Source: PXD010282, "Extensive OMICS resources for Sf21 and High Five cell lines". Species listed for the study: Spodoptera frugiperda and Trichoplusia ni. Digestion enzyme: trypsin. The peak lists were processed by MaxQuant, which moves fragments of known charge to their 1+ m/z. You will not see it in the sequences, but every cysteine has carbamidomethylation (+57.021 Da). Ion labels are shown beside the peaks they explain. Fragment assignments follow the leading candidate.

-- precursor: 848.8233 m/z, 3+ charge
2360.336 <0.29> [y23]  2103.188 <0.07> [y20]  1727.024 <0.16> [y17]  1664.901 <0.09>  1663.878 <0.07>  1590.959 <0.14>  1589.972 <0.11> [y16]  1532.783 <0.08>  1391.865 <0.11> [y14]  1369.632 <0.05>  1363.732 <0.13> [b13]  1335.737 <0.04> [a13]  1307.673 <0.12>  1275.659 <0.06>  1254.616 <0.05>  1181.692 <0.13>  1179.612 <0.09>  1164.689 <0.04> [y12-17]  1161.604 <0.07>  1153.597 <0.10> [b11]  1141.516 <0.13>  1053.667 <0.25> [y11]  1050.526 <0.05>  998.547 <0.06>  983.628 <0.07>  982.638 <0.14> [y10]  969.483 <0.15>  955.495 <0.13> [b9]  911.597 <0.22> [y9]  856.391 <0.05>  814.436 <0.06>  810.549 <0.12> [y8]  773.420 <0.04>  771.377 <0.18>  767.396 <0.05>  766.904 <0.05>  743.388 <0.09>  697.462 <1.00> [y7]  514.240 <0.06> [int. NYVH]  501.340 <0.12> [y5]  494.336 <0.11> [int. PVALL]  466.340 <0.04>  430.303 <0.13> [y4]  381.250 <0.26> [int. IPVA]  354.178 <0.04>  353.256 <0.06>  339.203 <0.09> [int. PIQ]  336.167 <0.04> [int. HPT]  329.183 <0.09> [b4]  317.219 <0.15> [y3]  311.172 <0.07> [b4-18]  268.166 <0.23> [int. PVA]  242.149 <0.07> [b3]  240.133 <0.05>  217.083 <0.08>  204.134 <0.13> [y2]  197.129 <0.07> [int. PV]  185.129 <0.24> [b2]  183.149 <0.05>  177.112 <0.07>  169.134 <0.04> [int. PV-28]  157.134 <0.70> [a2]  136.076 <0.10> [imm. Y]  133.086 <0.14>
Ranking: {"AIGSLNYVHPTPIQAATIPVALLGK": "secure"}
Mods: none; Formula: C118H194N30O32; Monoisotopic mass: 2543.4475 Da; Precursor mass error: +0.2 ppm; Intensity explained: 69%; Bond coverage: 17 of 24; Observed mass: 2543.448 Da